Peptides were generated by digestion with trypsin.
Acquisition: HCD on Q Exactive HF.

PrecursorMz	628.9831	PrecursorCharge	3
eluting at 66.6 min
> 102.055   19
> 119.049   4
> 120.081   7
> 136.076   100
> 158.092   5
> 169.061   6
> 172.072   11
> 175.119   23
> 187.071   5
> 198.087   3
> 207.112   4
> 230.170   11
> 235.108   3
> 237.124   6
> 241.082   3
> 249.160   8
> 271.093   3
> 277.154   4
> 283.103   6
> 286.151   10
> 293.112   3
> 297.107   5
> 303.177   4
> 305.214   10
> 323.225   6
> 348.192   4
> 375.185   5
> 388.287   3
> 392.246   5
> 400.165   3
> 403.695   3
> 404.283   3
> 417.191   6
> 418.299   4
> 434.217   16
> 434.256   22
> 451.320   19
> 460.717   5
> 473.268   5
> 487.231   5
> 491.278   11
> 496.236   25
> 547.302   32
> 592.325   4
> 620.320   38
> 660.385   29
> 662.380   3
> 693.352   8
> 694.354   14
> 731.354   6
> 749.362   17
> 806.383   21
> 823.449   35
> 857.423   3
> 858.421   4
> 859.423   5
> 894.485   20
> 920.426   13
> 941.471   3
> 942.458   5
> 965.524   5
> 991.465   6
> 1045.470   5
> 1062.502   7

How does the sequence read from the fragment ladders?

Given a precursor m/z of 628.9831 and a charge of 3+, the neutral mass equals 1883.927 Da.

y ladder, starting at 19.018 for water plus a proton, read from the C-terminus:
y1 175.119: +156.101 = R
y2 303.177: +128.058 = Q
y3 434.217: +131.040 = M
y4 547.302: +113.085 = L/I
y5 660.385: +113.083 = L/I
y6 823.449: +163.064 = Y
y7 894.485: +71.036 = A
y8 965.524: +71.039 = A
The last y ion falls 919.41 short of MH+, which corresponds to a gap that this step does not resolve

The b-ion series, read from the N-terminus, with a start of 1.007 (one proton):
b1 434.256: +433.249 = E with the terminal +304.21
b2 491.278: +57.022 = G
b3 620.320: +129.042 = E
b4 749.362: +129.042 = E
b5 806.383: +57.021 = G
b6 920.426: +114.043 = N
b7 991.465: +71.039 = A
b8 1062.502: +71.037 = A

The sequence assigned to this spectrum is [+304.2071]-EGEEGNAAYILMQR, and its computed mass is 1883.937 Da. Caveat: nothing in these steps tells L from I.

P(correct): 90%
Matched peaks: 175.12 is y(1) +R, 303.18 is y(2) +Q, 434.22 is y(3) +M, 547.30 is y(4) +L, 660.39 is y(5) +I, 823.45 is y(6) +Y, 894.49 is y(7) +A, 965.52 is y(8) +A, 434.26 is b(1) +[+304.2071]-E, 491.28 is b(2) +G, 620.32 is b(3) +E, 749.36 is b(4) +E, 806.38 is b(5) +G, 920.43 is b(6) +N, 991.47 is b(7) +A, 1062.50 is b(8) +A, 158.09 is y(1)-NH3, 286.15 is y(2)-NH3, 417.19 is y(3)-NH3, 473.27 is b(2)-H2O, 731.35 is b(4)-H2O, 1045.47 is b(8)-NH3, 592.33 is a(3), 169.06 is internal-GE-H2O, 172.07 is internal-GN, 187.07 is internal-GE, 207.11 is internal-AY-CO, 235.11 is internal-AY, 249.16 is internal-YI-CO, 277.15 is internal-YI, 348.19 is internal-AYI, 102.06 is imm. E, 136.08 is imm. Y, 305.21 is cleaved tag